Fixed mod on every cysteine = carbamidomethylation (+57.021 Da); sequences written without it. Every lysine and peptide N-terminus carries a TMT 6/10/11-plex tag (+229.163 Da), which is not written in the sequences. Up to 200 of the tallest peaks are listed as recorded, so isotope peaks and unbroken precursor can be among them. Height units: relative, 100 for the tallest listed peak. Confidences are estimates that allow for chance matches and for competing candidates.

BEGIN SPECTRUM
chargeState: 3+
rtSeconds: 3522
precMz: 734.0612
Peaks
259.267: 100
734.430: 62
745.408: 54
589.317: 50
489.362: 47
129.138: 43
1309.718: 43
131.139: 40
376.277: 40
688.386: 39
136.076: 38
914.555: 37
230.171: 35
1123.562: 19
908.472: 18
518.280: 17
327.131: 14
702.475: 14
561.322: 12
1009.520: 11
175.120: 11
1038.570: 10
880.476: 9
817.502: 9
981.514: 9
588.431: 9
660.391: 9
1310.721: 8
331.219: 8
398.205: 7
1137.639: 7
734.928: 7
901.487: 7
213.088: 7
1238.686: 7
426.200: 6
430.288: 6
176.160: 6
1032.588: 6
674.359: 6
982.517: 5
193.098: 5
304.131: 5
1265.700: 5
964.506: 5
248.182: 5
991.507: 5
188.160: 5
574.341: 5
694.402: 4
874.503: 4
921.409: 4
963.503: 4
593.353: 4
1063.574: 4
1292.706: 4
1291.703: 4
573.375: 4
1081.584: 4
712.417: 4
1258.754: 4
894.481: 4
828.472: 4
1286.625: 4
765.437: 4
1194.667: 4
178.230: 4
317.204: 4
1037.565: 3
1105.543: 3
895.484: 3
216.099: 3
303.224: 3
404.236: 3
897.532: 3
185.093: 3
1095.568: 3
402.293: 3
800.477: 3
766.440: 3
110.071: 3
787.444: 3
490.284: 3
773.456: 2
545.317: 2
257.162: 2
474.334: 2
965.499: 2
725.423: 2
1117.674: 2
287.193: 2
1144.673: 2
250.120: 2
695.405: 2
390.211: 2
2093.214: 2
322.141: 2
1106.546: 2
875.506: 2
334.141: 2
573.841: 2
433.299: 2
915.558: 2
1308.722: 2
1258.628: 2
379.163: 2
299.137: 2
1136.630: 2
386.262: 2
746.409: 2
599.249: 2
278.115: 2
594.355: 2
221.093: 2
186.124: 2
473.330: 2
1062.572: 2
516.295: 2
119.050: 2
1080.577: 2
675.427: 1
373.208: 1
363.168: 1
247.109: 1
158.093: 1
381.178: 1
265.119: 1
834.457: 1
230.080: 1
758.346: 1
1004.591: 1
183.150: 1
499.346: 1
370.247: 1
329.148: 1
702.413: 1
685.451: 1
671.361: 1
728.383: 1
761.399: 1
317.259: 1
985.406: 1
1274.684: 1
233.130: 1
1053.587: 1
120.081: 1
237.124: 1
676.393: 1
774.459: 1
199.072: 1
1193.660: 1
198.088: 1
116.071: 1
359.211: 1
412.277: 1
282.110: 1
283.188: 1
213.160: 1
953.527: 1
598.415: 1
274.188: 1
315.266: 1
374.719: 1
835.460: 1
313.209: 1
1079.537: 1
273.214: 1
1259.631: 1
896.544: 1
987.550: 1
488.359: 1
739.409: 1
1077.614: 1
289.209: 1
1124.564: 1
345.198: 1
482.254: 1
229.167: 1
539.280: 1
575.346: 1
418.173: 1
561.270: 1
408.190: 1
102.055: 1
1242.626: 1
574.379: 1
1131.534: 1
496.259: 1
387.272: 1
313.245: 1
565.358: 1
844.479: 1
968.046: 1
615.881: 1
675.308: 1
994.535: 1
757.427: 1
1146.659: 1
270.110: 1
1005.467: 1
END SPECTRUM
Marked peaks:
376.277	y1 +K
489.362	y2 +I
588.431	y3 +V
702.475	y4 +N
817.502	y5 +D
914.555	y6 +P
1077.614	y7 +Y
1292.706	y9 +TN
317.204	b1 +S
404.236	b2 +S
518.280	b3 +N
589.317	b4 +A
688.386	b5 +V
745.408	b6 +G
908.472	b7 +Y
1009.520	b8 +T
1123.562	b9 +N
1286.625	b10 +Y
685.451	y4-17
800.477	y5-17
896.544	y6-18
897.532	y6-17
671.361	b5-17
991.507	b8-18
1105.543	b9-18
289.209	a1
490.284	a3
561.322	a4
660.391	a5
880.476	a7
1095.568	a9
1258.628	a10
185.093	internal PD-28
193.098	internal GY-28
198.088	internal TN-18
213.088	internal PD
213.160	internal VI
216.099	internal TN
221.093	internal GY
230.080	internal DN
237.124	internal YT-28
247.109	internal YT-18
250.120	internal NY-28
265.119	internal YT
278.115	internal NY
304.131	internal GYT-18
322.141	internal GYT
327.131	internal PDN
329.148	internal DNV
379.163	internal YTN
426.200	internal PDNV
136.076	imm Y
230.171	intact tag
129.138	tag reporter
131.139	tag reporter
746.409	b6 13C
915.558	y6 13C
1106.546	b9-18 13C
1124.564	b9 13C
1259.631	a10 13C
Shortlist:
  SSNAVGYTNYPDNVIK (confidence 99%)
Mods: only the fixed ones
Chemical formula: C92[13C]8H156N22[15N]2O31
Theoretical neutral mass: 2199.1577 Da
Error: +1.8 ppm
Backbone bonds with an ion: 15 of 15
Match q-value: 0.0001
Organism: Bacillus subtilis
Residues the ladder does not order: none

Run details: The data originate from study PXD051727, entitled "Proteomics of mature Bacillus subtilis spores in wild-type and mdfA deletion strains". Derived from Bacillus subtilis PY79. Recorded for this sample: strain: PY79; material: mature spores; extract: high pH reversed-phase peptide fraction; fraction: 3. Cleaved with trypsin. MS used: Orbitrap Fusion.